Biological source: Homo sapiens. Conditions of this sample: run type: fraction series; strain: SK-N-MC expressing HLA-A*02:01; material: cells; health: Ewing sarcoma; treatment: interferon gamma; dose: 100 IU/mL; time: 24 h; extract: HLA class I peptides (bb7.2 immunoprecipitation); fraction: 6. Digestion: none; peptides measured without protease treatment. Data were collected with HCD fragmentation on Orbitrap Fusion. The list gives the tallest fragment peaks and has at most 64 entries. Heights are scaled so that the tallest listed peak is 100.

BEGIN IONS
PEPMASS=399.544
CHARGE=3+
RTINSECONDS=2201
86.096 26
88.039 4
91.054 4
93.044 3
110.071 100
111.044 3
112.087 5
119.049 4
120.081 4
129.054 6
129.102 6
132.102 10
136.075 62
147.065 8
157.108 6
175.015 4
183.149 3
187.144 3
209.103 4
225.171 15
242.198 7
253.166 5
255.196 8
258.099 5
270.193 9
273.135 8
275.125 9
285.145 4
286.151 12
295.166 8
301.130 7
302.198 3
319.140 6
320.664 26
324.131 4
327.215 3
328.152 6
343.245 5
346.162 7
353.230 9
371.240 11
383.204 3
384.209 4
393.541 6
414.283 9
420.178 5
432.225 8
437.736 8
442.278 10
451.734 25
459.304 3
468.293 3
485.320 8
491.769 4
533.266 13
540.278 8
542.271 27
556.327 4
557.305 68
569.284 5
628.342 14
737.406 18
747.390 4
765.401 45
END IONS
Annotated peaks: 86.10 [imm(L/I)] | 88.04 [imm(D)] | 110.07 [imm(H)] | 112.09 [imm(R-NH3)] | 132.10 [y1] | 136.08 [imm(Y)] | 209.10 [int(AH)] | 242.20 [a2] | 253.17 [b2-NH3] | 270.19 [b2] | 273.14 [int(HY-CO)] | 275.13 [int(HH)] | 285.15 [y4^2] | 295.17 [y2] | 301.13 [int(HY)] | 320.66 [y5^2] | 324.13 [int(DAH)] | 343.25 [a3] | 346.16 [int(AHH)] | 353.23 [b3-H2O] | 371.24 [b3] | 383.20 [b7^2] | 393.54 [prec-H2O^3] | 414.28 [a4] | 432.23 [y3] | 442.28 [b4] | 451.73 [b8^2] | 533.27 [b9^2] | 540.28 [b5-NH3] | 557.31 [b5] | 569.28 [y4] | 628.34 [b6] | 737.41 [a7] | 747.39 [b7-H2O] | 765.40 [b7]
Candidates: {"RLTADAHHYL": 0.99}
Mods: none; Formula: C53H81N17O15; Calculated mass: 1195.6098 Da; Precursor neutral mass: 1195.610 Da; Order not fixed by the main ion series: R1-L2